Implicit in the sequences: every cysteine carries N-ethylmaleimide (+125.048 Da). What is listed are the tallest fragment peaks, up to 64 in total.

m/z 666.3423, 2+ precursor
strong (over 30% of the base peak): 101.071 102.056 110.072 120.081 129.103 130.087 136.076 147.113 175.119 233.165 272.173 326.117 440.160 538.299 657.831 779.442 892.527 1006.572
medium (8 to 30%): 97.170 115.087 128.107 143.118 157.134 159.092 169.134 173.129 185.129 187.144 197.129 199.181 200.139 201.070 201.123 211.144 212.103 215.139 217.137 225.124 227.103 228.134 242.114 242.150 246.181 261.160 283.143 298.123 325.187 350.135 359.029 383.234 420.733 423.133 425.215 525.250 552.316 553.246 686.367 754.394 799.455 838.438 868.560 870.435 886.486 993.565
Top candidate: CPNLLQLSYR
Chance of being right: 99%
PTMs: only the fixed ones
Elemental formula: C59H94N16O17S
Backbone bonds with an ion: 7 of 9
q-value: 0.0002
Neutral mass: 1330.670 Da
Order not fixed by the main ion series: L5-Q6, S8-Y9
Fragment assignments:
ion	m/z
immonium Q	101.071
immonium Y	136.076
y1	175.119
a1	201.070
a2	298.123
int PNL	325.187
b2	326.117
b3-NH3	423.133
y3	425.215
b3	440.160
a4	525.250
y4	538.299
y9^2	552.316
b4	553.246
precursor-NH3^2	657.831
y6	779.442
y7	892.527
y8	1006.572

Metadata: The sample is from Drosophila melanogaster. Experimental condition: strain: S2R+; material: cells; genotype: control knockdown (lacZ dsRNA). Proteolysis: trypsin. Fragmentation was carried out by HCD, with Q Exactive Plus as the instrument.